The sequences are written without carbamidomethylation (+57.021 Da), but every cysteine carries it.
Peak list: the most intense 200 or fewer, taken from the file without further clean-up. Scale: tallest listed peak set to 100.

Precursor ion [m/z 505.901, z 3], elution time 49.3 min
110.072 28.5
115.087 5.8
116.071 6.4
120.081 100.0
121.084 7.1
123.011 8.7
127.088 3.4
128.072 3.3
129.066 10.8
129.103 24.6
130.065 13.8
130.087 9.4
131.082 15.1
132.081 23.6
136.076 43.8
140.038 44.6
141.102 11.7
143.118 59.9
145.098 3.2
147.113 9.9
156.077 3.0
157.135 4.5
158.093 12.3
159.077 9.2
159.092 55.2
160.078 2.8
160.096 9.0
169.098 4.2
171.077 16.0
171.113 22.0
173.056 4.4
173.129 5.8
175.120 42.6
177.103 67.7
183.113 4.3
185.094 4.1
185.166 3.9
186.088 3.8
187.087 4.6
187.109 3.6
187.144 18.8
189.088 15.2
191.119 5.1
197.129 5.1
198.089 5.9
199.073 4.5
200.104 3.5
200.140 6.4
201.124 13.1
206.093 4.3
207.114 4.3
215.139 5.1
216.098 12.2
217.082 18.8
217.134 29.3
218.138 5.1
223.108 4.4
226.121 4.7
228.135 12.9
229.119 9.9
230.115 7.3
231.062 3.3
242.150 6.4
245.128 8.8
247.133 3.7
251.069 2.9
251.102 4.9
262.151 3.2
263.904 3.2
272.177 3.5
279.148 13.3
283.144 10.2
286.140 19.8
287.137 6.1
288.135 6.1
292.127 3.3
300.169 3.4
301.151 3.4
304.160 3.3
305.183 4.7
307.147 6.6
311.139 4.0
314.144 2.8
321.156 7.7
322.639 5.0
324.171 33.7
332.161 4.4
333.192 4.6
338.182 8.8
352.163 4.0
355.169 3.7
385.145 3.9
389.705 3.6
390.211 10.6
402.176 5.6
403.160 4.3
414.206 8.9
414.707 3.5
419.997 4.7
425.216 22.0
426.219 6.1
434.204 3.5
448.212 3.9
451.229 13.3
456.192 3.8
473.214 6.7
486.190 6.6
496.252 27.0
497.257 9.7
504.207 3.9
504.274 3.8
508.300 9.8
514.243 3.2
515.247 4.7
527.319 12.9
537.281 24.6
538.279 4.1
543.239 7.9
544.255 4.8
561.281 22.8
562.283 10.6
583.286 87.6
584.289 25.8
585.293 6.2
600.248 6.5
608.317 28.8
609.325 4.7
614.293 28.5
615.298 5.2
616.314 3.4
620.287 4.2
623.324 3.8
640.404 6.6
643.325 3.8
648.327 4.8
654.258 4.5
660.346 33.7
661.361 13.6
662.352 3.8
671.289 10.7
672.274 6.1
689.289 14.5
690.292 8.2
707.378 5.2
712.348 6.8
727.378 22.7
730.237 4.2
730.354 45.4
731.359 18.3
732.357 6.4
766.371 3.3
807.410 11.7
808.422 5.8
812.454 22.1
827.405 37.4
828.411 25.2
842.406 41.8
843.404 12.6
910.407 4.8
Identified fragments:
120.081: imm F
121.084: imm F iso1
136.076: imm Y
158.093: y1-NH3
159.092: imm W
160.096: imm W iso1
175.120: y1
189.088: a2
199.073: b2-H2O
217.082: b2
283.144: y5-H2O²⁺
287.137: internal-TNA
321.156: y2-NH3
332.161: internal-PFS
338.182: y2
402.176: internal-WTN
403.160: b3
414.206: y7²⁺
414.707: y7²⁺ iso1
425.216: y3
426.219: y3 iso1
473.214: internal-WTNA
496.252: y4
497.257: y4 iso1
504.207: b4
583.286: y5
584.289: y5 iso1
585.293: y5 iso2
600.248: b5-H2O
689.289: b6
690.292: b6 iso1
712.348: y6-H2O
730.354: y6
731.359: y6 iso1
732.357: y6 iso2
827.405: y7
828.411: y7 iso1
Candidates: {"TDWTNAPFSASYR": "firm"}
Formula: C68H94N18O22
Explained intensity: 37%
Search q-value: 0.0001
Precursor neutral mass: 1514.681 Da
Order not shown by the fragments: T1-D2, N5-A6
Likely co-fragmented peptide: GIDLYFER, charge 2, m/z 506.76; its peaks: b2 171.113, b3 286.140, y2 304.160, y3 451.229, y4 614.293, y5 727.378, y6 842.406

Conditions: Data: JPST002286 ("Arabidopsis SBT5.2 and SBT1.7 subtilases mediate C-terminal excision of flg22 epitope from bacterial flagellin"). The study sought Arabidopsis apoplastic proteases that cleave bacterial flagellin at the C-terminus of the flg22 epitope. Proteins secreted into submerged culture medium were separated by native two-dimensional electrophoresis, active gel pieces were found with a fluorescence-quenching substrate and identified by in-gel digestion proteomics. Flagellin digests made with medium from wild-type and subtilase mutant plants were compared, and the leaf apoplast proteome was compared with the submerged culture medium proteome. The sample: organism: Arabidopsis thaliana; strain: Columbia; material: submerged culture medium; genotype: wild type; medium: B5 liquid medium with 1% sucrose; extract: Lys-C/trypsin digest. The protease here was trypsin. Recorded with HCD fragmentation (instrument: Q Exactive).